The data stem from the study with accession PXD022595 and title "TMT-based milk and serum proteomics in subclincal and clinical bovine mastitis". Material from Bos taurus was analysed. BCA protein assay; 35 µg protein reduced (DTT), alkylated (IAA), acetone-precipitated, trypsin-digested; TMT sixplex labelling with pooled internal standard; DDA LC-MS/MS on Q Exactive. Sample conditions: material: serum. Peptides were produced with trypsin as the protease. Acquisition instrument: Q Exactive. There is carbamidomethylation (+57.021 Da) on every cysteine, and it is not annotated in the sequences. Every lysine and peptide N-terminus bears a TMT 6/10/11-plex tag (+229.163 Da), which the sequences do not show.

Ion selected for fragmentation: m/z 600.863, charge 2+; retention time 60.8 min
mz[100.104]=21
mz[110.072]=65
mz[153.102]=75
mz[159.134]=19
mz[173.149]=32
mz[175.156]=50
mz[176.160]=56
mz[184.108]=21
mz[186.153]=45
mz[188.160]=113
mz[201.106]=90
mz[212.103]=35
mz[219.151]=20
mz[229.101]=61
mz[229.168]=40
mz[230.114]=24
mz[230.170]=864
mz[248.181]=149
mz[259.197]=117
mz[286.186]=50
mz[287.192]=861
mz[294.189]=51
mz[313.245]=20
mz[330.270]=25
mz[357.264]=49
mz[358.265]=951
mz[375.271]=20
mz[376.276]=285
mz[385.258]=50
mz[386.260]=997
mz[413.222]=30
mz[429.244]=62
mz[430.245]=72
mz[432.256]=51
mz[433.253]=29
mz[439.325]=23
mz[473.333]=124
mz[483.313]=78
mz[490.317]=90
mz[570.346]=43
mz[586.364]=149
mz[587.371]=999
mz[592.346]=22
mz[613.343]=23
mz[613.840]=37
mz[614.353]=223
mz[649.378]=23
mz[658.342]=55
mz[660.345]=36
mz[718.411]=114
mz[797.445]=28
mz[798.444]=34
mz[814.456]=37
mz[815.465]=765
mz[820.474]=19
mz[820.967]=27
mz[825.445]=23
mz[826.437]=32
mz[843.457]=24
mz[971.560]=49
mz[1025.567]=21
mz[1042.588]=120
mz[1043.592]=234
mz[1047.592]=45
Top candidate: GVPMPNK
Reliability: confident
Mods: only the fixed ones
Chemical formula: C48[13C]8H95N11[15N]2O13S
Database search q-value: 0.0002
Organism: Bos taurus
Labelled peaks: 376.276 -> y1 +K, 490.317 -> y2 +N, 587.371 -> y3 +P, 718.411 -> y4 +M, 815.465 -> y5 +P, 287.192 -> b1 +G, 386.260 -> b2 +V, 483.313 -> b3 +P, 614.353 -> b4 +M, 825.445 -> b6 +PN, 570.346 -> y3-NH3, 798.444 -> y5-NH3, 259.197 -> a1, 358.265 -> a2, 592.346 -> prec-NH3 2+, 184.108 -> internal PN-CO, 201.106 -> internal PM-CO, 212.103 -> internal PN, 229.101 -> internal PM, 230.170 -> intact tag